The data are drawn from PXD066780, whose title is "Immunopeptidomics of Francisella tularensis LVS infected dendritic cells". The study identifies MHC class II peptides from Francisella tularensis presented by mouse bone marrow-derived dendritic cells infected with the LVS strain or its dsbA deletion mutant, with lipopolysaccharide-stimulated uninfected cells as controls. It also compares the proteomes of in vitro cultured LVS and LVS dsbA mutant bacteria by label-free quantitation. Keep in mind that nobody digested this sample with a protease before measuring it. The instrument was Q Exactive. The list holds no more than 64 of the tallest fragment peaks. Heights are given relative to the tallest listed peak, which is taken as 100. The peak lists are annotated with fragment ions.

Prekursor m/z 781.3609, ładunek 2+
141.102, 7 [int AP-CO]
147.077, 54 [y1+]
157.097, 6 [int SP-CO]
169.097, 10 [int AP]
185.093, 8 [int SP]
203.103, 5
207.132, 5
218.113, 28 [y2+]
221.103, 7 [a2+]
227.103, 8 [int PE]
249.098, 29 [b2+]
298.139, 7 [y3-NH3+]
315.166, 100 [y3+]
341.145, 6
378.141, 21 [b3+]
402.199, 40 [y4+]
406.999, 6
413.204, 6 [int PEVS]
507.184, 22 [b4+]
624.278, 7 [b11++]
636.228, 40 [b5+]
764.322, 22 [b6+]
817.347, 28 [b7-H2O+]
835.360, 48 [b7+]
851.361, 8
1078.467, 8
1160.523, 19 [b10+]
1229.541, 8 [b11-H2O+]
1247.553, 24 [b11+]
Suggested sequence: [-17.0265]-QHEEEKAPEVSPAQ
Confidence: secure
Monoisotopic mass: 1560.7056 Da | Precursor mass error: +1.0 ppm | Bonds covered: 10 of 13 | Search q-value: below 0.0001 | Source protein: Protein PRRC2C (Prrc2c, Q3TLH4) | Residues: 92-105 | Protein's organism: Mus musculus | Neutral mass: 1560.707 Da | Order not fixed by the main ion series: Q1-H2, P8-V10